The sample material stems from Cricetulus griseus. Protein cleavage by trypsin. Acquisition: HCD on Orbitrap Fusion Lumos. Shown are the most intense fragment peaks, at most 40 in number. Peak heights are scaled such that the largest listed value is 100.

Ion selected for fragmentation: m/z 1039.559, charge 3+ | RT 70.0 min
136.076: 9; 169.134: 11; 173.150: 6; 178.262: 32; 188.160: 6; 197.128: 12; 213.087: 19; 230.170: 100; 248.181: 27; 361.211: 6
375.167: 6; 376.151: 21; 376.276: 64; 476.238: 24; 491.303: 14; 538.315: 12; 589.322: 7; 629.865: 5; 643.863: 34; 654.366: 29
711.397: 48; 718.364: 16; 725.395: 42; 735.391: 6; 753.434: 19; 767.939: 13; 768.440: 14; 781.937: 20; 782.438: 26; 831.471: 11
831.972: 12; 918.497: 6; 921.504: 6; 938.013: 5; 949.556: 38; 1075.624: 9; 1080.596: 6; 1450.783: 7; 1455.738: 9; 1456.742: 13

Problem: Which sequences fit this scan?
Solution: [TMT6plex]-MDLEK[TMT6plex]PNYIVPDYMPVVYDK[TMT6plex] (almost certain)

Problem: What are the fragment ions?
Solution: 230.17 [intact tag] | 376.28 [y1+] | 725.40 [b8++] | 949.56 [y6+] | 643.86 [b7++] | 654.37 [y3+] | 782.44 [b9++ 13C] | 476.24 [b2+] | 376.15 [internal PDY] | 781.94 [b9++] | 213.09 [internal PD] | 753.43 [y4+] | 718.36 [b4+] | 491.30 [y2+] | 1456.74 [y10+ 13C] | 197.13 [internal VP] | 538.32 [b5++] | 831.97 [b10++ 13C] | 831.47 [b10++] | 169.13 [internal VP-CO] | 1075.62 [b5+] | 1455.74 [y10+] | 136.08 [Y immonium] | 589.32 [b3+] | 361.21 [b1+] | 375.17 [internal PNY] | 1080.60 [y7+]

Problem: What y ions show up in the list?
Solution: y1, y2, y3, y4, y6, y7 and y10.